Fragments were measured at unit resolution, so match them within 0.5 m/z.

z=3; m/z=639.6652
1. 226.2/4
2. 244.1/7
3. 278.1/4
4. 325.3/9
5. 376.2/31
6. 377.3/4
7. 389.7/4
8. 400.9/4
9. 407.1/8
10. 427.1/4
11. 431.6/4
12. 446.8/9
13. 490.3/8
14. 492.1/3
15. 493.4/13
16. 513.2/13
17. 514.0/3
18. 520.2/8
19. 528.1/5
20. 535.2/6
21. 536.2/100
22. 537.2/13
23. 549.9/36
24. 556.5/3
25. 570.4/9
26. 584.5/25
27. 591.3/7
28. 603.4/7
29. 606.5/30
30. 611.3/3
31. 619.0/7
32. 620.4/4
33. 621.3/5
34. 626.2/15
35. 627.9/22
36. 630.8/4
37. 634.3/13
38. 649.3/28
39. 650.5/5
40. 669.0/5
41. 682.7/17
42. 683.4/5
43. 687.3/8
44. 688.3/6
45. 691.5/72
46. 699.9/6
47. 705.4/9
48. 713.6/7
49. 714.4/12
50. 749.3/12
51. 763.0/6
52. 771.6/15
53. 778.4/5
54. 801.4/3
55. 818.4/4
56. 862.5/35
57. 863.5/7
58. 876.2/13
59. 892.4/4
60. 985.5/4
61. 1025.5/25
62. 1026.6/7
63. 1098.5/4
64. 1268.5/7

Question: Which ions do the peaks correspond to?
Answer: 325.3 y3++ | 376.2 y1 | 389.7 y4++ | 431.6 b5++ | 446.8 y5++ | 492.1 b2 | 513.2 b6++ | 536.2 y2 | 537.2 y2 M+1 | 570.4 b7++ | 620.4 b3 | 626.2 b8-H2O++ or b8-NH3++ | 649.3 y3 | 682.7 b9-H2O++ or b9-NH3++ | 691.5 b9++ | 749.3 b4 | 771.6 b10++ | 778.4 y4 | 862.5 b5 | 863.5 b5 M+1 | 892.4 y5 | 1025.5 b6 | 1026.6 b6 M+1 | 1268.5 b8

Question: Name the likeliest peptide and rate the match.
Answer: [TMT6plex]-FDQELYNELC[Carbamidomethyl]K[TMT6plex], 0.99

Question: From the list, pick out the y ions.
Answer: y1, y2, y3, y4 and y5.

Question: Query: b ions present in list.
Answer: b2, b3, b4, b5, b6, b7, b8, b9 and b10.

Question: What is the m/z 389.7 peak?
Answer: The m/z 389.7 peak is y4++, meaning the last 4 residues (ELCK), charge 2+.